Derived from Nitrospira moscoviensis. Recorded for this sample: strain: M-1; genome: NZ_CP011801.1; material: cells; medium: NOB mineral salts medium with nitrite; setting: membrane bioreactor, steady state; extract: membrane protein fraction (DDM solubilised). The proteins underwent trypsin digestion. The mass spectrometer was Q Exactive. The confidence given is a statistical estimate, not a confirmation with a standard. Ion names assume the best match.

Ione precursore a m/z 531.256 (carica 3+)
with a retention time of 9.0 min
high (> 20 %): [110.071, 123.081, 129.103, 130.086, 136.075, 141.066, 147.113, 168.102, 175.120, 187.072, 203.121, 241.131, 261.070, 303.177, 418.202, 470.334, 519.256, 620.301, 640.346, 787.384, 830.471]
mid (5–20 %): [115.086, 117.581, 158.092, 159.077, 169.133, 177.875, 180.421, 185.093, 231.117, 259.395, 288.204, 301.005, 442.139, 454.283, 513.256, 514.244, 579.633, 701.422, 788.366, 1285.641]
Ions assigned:
ion	m/z
y1	175.12
y3	303.18
y4	418.20
y5	519.26
y6	620.30
b2	187.07
b6	640.35
b7	787.38
y1-NH3	158.09
y8-NH3	788.37
a2	159.08
ID: ADTRPVM[+15.9949]ANTTDAGR (prob. 0.99)
Modified residues: oxidation on M7; Theoretical neutral mass: 1590.7420 Da; Share of listed intensity explained: 34%; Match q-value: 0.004; Species: Nitrospira moscoviensis; Neutral mass: 1590.746 Da